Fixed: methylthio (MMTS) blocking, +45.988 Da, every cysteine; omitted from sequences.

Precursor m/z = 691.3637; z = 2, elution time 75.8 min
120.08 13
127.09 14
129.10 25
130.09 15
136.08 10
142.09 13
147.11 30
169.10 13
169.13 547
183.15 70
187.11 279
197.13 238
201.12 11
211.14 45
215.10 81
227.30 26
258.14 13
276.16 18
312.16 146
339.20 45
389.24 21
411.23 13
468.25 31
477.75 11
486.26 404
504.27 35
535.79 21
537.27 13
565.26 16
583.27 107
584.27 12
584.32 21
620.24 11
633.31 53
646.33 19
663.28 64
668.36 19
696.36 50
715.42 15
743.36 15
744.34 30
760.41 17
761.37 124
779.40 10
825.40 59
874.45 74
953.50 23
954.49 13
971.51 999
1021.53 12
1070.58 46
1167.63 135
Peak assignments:
  147.11 y(1) +K
  276.16 y(2) +E
  389.24 y(3) +I
  504.27 y(4) +D
  633.31 y(5) +E
  761.37 y(6) +Q
  874.45 y(7) +L
  971.51 y(8) +P
  486.26 y(8)(2+)
  1070.58 y(9) +V
  535.79 y(9)(2+)
  1167.63 y(10) +P
  584.32 y(10)(2+)
  215.10 b(2) +DV
  312.16 b(3) +P
  411.23 b(4) +V
  129.10 y(1)-18
  130.09 y(1)-17
  258.14 y(2)-18
  743.36 y(6)-18
  744.34 y(6)-17
  953.50 y(8)-18
  954.49 y(8)-17
  477.75 y(8)-17(2+)
  187.11 a(2)
  169.13 internal-VP-28
  183.15 internal-PL-28
  197.13 internal-VP
  211.14 internal-PL
  339.20 internal-PLQ
  468.25 internal-PLQE
  583.27 internal-PLQED
  696.36 internal-PLQEDI
Top hit: DVPVPLQEDIEK
Reliability: 99%
Lower-ranked matches: none
PTMs: none | Molecular formula: C61H100N14O22 | Theoretical neutral mass: 1380.7137 Da | Share of listed intensity explained: 91% | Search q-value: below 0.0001 | Neutral mass: 1380.713 Da

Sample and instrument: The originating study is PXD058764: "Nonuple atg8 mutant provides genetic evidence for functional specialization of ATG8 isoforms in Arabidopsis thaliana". Organism(s): Arabidopsis thaliana. The sample was digested using trypsin. The mass spectrometer used was Orbitrap Exploris 480, with HCD as the fragmentation method.